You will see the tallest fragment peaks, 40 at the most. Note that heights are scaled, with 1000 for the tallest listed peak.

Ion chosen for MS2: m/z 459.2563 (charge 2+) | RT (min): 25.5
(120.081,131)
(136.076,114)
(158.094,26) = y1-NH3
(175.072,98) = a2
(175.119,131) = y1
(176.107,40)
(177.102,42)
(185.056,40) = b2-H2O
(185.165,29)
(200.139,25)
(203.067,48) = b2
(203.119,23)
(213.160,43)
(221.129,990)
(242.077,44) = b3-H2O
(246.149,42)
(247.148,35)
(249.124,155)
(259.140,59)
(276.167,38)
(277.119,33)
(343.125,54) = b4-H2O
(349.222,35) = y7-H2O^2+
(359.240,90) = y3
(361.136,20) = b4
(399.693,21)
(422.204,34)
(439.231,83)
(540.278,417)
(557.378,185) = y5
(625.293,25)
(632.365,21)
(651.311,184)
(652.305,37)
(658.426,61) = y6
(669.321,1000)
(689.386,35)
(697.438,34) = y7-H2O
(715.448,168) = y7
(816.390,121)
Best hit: DSGTVVLAR (tentative); else DSGTVVIAR (tentative)
Probable second peptide in the scan: TFETYTR (2+, m/z 459.22): b2 249.124, y2 276.167, y3 439.231, y4 540.278, y5 669.321, y6 816.390

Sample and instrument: The biological material was derived from Moorella thermoacetica ATCC 39073. Experimental condition: strain: ATCC 39073. Protein cleavage by trypsin. Setup: Orbitrap Fusion Lumos, HCD.